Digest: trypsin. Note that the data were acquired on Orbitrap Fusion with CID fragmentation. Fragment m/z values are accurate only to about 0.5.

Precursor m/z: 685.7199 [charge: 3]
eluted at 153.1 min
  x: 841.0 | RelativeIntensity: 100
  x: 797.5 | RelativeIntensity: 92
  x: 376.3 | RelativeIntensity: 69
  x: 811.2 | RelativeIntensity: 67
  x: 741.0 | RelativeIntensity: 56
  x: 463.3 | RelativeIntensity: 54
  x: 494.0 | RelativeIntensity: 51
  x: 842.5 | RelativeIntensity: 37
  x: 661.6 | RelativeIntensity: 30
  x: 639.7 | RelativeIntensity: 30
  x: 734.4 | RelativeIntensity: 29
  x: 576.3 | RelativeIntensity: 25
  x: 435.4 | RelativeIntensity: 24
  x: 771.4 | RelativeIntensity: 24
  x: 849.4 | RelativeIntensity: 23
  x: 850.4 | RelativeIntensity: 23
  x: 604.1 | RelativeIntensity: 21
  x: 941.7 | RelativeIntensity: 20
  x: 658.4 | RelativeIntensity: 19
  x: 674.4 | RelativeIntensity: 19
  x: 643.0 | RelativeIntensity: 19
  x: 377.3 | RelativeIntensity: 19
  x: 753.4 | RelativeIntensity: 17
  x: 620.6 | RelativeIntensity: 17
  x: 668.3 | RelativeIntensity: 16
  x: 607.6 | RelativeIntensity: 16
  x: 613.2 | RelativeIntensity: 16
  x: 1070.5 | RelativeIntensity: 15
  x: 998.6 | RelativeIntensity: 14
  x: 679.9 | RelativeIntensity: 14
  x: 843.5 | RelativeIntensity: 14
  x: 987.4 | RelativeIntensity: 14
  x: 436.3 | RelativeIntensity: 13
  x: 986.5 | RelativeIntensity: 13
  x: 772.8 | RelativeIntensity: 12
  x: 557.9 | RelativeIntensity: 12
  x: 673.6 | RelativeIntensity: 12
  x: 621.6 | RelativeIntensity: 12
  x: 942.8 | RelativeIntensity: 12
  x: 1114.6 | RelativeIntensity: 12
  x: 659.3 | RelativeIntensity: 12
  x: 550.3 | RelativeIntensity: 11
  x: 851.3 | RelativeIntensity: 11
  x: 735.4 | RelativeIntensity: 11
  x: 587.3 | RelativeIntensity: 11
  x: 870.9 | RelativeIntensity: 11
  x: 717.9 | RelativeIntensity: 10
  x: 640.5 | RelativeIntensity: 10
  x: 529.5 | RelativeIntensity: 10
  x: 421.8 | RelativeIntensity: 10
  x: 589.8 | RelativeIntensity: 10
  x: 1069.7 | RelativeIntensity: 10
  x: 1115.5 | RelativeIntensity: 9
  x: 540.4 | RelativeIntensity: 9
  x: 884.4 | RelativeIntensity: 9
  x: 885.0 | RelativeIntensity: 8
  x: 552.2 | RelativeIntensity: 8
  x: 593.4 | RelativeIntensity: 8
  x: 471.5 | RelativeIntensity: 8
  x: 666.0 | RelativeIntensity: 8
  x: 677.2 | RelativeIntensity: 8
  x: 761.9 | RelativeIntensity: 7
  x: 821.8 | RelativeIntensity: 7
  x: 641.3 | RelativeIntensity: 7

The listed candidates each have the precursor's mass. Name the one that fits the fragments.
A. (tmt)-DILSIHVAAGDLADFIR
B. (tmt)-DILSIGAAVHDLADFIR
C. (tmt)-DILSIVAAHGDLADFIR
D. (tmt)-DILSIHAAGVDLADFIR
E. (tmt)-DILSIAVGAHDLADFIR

Which one? E, (tmt)-DILSIAVGAHDLADFIR. Matched b and y fragment ions: 14 for A, 17 for B, 19 for C, 14 for D and 24 for E.

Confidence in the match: 99%
Peak identities:
ion	m/z
b(14)++	811.2
y(8)++	494.0
b(6)	842.5
b(11)++	661.6
y(6)	734.4
y(3)	435.4
b(5)	771.4
y(7)	849.4
b(7)	941.7
b(4)	658.4
y(12)++	643.0
b(13)++ or b(5)-H2O	753.4
y(11)++	607.6
b(8)	998.6
prec-H2O+++	679.9
b(6) isotope	843.5
y(8)	986.5
y(10)++	557.9
b(7) isotope	942.8
y(10)	1114.6
y(4)	550.3
y(6) isotope	735.4
b(12)++	717.9
y(9)++	529.5
b(9)	1069.7
y(10) isotope	1115.5
b(15)++	884.4
b(7)++	471.5